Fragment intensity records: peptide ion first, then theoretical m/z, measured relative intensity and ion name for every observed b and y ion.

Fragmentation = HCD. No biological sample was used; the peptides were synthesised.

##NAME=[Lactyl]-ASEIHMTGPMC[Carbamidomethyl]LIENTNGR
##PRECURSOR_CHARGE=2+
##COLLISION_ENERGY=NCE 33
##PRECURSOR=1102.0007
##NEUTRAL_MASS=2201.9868
175.12 : 46 [y1]
232.14 : 19 [y2]
346.18 : 27 [y3]
447.23 : 35 [y4]
561.27 : 76 [y5]
690.32 : 100 [y6]
700.80 : 12 [b12^2]
803.40 : 43 [y7]
878.89 : 73 [b15^2]
916.48 : 30 [y8]
1756.77 : 21 [b15]
$$$$

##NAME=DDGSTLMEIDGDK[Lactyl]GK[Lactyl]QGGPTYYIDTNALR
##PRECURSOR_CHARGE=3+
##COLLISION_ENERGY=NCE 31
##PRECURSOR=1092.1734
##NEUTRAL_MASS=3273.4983
175.12 : 25 [y1]
231.06 : 7 [b2]
288.08 : 7 [b3]
288.20 : 7 [y2]
359.24 : 7 [y3]
375.11 : 11 [b4]
473.28 : 14 [y4]
476.16 : 3 [b5]
483.26 : 4 [y8^2]
564.79 : 1 [y9^2]
574.33 : 33 [y5]
589.25 : 19 [b6]
663.84 : 17 [y11^2]
689.36 : 73 [y6]
720.29 : 10 [b7]
784.89 : 1 [y14^2]
802.44 : 58 [y7]
849.33 : 16 [b8]
884.95 : 5 [y15^2]
913.46 : 7 [y16^2]
962.41 : 8 [b9]
965.51 : 100 [y8]
1013.52 : 1 [y17^2]
1077.44 : 2 [b10]
1099.54 : 6 [y19^2]
1128.57 : 30 [y9]
1213.60 : 2 [y21^2]
1229.62 : 6 [y10]
1249.49 : 4 [b12]
1326.67 : 33 [y11]
1383.69 : 22 [y12]
1400.18 : 1 [y24^2]
1401.62 : 1 [b25^2]
1440.71 : 32 [y13]
1449.60 : 1 [b13]
1450.70 : 2 [y25^2]
1568.77 : 20 [y14]
1825.91 : 3 [y16]
$$$$

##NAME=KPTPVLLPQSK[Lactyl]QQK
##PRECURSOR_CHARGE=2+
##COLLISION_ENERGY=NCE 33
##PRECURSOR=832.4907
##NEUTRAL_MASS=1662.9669
147.11 : 12 [y1]
226.15 : 48 [b2]
275.17 : 6 [y2]
327.20 : 16 [b3]
458.25 : 5 [y7^2]
523.32 : 7 [b5]
603.35 : 6 [y4]
636.41 : 9 [b6]
669.39 : 9 [y11^2]
690.38 : 12 [y5]
749.49 : 33 [b7]
915.49 : 100 [y7]
1028.57 : 23 [y8]
1141.66 : 13 [y9]
1337.78 : 37 [y11]
1389.81 : 11 [b12]
1438.83 : 10 [y12]
$$$$